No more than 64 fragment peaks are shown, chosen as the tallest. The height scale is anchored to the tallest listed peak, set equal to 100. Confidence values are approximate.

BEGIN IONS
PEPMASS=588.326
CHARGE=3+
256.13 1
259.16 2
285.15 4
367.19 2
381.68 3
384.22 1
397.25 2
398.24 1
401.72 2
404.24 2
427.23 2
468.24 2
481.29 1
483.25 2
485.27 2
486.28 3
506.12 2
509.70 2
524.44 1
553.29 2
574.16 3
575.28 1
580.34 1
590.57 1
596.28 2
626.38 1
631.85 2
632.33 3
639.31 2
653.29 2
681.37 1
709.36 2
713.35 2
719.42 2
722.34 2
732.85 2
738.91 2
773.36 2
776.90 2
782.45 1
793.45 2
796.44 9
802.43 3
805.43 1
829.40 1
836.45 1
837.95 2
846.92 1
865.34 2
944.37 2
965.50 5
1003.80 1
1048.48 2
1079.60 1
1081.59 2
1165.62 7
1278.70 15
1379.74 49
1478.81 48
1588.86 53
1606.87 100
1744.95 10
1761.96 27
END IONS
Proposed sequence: GVQVTLSIYGLHHNPK
Match probability: 0.99
Molecular formula: C80H127N23O22; Theoretical neutral mass: 1761.9526 Da; Explained intensity: 72%; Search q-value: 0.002; Order not shown by the fragments: G1-V2, S7-I8, G10-L11, H12-K16
Peaks accounted for: 1606.87 (y14), 1588.86 (y14-H2O), 1379.74 (y12), 1478.81 (y13), 1278.70 (y11), 1165.62 (y10), 965.50 (y8), 285.15 (b3), 632.33 (y5), 802.43 (y7), 483.25 (y8 2+), 468.24 (b5-NH3), 485.27 (b5), 401.72 (y7 2+), 367.19 (b4-NH3), 580.34 (b6-H2O), 681.37 (y12-H2O 2+), 384.22 (b4)

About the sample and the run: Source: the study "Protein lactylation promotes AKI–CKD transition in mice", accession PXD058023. Sample species: Mus musculus. The enzyme used for digestion was trypsin. The data come from timsTOF Pro. Fragments with a clear isotope pattern were recalculated as singly charged ions.